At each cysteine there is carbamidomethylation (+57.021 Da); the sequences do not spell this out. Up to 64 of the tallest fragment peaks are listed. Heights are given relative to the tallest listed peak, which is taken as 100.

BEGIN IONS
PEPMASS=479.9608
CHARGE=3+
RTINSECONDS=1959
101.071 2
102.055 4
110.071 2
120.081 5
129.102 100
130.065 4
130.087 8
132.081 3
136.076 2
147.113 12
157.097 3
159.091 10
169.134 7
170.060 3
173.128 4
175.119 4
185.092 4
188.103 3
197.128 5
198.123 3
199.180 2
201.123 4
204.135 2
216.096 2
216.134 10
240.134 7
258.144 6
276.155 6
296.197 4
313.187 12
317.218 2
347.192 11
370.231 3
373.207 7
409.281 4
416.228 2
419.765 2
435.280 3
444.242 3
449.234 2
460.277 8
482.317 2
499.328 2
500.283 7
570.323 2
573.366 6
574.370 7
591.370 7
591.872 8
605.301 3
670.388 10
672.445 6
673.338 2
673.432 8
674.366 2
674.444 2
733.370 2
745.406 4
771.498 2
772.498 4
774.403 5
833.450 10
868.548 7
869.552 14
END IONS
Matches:
  [Acetyl]-SKPSKPVVLIAEK - 55%
  SKPSK[Acetyl]PVVLIAEK - 45%
The doubt is over which residue is modified.
Taxon: Amycolatopsis mediterranei | Precursor neutral mass: 1436.861 Da
Matched peaks (top candidate): 147.113 y(1) | 276.155 y(2) | 347.192 y(3) | 460.277 y(4) | 771.498 y(7) | 868.548 y(8) | 258.144 b(2) | 570.323 b(5) | 129.102 y(1)-H2O | 130.087 y(1)-NH3 | 240.134 b(2)-H2O | 102.055 a(1)

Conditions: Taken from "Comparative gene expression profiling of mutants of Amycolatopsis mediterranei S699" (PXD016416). Sample from Amycolatopsis mediterranei S699. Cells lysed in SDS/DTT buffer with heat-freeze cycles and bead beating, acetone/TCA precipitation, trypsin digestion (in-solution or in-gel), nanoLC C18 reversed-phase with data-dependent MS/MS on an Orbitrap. The sample: material: cells. Digestion: trypsin. Instrument = Q Exactive.